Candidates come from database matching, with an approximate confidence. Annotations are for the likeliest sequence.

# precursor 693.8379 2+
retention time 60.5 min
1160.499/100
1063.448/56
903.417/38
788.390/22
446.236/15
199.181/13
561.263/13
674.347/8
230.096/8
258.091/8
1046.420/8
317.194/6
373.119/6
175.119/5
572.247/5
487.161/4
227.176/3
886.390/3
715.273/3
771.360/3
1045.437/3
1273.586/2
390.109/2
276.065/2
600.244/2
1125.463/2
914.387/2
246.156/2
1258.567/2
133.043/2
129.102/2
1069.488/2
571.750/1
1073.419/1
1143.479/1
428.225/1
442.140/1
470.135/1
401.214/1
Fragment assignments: [(175.12, "y1"), (246.16, "y2"), (317.19, "y3"), (446.24, "y4"), (561.26, "y5"), (674.35, "y6"), (788.39, "y7"), (903.42, "y8"), (1063.45, "y9"), (1160.50, "y10"), (1273.59, "y11"), (227.18, "b2"), (428.23, "y4-H2O"), (771.36, "y7-NH3"), (886.39, "y8-NH3"), (1045.44, "y9-H2O"), (1046.42, "y9-NH3"), (1143.48, "y10-NH3"), (571.75, "y10-H2O++"), (572.25, "y10-NH3++"), (199.18, "a2"), (230.10, "int PC(cam)-CO"), (258.09, "int PC(cam)"), (276.07, "int C(cam)D"), (373.12, "int PC(cam)D"), (390.11, "int C(cam)DN"), (487.16, "int PC(cam)DN"), (600.24, "int PC(cam)DNL"), (715.27, "int PC(cam)DNLD"), (133.04, "immonium C(cam)")]
Interpretation: ILPC(cam)DNLDEAAR - 99%
Modified residues: carbamidomethylation on C4 | Chemical formula: C57H95N17O21S | Precursor mass error: +0.2 ppm | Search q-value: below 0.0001 | From protein: Succinate--CoA ligase [ADP-forming] subunit beta, mitochondrial (g.31321, A0A1B6FWG5) | Protein positions: 414-425

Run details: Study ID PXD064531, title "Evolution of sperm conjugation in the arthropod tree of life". The sample: organism: Cuerna striata; material: spermatostyles (pooled from several males); extract: SDS-PAGE gel slice, in-gel tryptic digest; fraction: gel slice 4. Proteins were digested with trypsin. The peptides were measured on Orbitrap Fusion Lumos.